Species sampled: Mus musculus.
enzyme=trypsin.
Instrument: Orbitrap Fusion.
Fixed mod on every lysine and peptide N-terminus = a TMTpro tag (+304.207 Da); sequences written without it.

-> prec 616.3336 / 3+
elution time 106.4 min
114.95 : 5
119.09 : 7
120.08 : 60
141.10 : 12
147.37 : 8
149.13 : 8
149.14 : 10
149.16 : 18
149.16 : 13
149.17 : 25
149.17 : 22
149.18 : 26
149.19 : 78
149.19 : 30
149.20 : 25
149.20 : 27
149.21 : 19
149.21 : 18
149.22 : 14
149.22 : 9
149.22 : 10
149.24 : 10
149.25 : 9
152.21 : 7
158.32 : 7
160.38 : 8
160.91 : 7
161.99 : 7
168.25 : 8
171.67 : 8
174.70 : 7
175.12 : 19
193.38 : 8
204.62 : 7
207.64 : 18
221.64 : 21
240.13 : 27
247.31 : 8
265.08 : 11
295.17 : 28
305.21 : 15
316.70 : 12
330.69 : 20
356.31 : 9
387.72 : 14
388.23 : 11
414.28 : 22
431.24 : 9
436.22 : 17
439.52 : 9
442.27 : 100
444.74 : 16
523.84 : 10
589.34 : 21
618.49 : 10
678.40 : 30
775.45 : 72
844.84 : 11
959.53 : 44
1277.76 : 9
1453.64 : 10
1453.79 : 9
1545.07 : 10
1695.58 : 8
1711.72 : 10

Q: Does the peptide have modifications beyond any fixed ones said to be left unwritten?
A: Modifications to report: none.

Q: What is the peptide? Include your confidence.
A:
#1 HFANNPSPAALTFR (high)

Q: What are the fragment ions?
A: 442.27 = b1, 775.45 = y7, 120.08 = immonium F, 959.53 = y9, 678.40 = y6, 295.17 = b2²⁺, 240.13 = internal PAA, 414.28 = a1, 589.34 = b2, 221.64 = b1²⁺, 330.69 = b3²⁺, 175.12 = y1, 436.22 = b5-NH3²⁺, 444.74 = b5²⁺, 305.21 = intact tag, 387.72 = b4²⁺, 388.23 = y7²⁺

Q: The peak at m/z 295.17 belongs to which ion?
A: What appears at m/z 295.17 is b2²⁺, namely the first 2 residues (HF), charge 2+.

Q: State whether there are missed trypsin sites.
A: No missed cleavages.

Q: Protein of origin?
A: SH3-containing GRB2-like protein 3-interacting protein 1 (Sgip1, Q8VD37), residues 579 to 592.

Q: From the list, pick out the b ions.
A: b1, b2, b3, b4 and b5.